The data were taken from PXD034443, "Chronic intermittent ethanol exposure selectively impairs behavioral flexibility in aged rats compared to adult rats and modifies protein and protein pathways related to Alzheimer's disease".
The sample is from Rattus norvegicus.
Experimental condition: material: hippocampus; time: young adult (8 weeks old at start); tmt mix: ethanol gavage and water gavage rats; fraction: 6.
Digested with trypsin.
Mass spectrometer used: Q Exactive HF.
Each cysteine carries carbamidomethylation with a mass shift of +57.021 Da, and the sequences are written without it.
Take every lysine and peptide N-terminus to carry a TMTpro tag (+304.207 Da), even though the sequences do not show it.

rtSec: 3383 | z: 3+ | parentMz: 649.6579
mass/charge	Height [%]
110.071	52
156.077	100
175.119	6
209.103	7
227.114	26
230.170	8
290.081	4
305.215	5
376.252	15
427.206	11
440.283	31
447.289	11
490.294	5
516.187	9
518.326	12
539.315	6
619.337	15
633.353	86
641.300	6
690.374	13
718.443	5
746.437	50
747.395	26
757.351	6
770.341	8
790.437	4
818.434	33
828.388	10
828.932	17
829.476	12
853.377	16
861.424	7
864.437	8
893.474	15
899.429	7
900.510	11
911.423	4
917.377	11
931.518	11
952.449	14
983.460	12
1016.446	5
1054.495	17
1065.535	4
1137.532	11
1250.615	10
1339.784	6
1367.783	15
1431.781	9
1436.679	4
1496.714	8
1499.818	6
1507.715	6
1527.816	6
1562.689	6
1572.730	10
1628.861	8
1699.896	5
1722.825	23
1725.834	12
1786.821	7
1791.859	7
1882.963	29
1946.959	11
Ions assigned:
y1 +R 175.119
y3 +HD 427.206
y5 +VD 641.300
y6 +E 770.341
y7 +M(ox) 917.377
y8 +V 1016.446
b2 +GQ 490.294
b3 +E 619.337
b4 +A 690.374
b5 +G 747.395
b6 +A 818.434
b7 +L 931.518
y7-CH4SO 853.377
y8-CH4SO 952.449
y9-CH4SO 1065.535
a6 790.437
parent 1946.959
H immonium 110.071
cleaved tag 305.215
Leading candidate: GQEAGALVM(ox)EVDHDR [very strong, 99%]
Matched intensity: 27%; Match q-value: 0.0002; Source protein: Ankyrin repeat domain 13 family, member D (Predicted) (Ankrd13d, A6HYX0); Location: 179-193; Organism: Rattus norvegicus; Stretches of unproven order: G1-Q2, V11-D12, H13-D14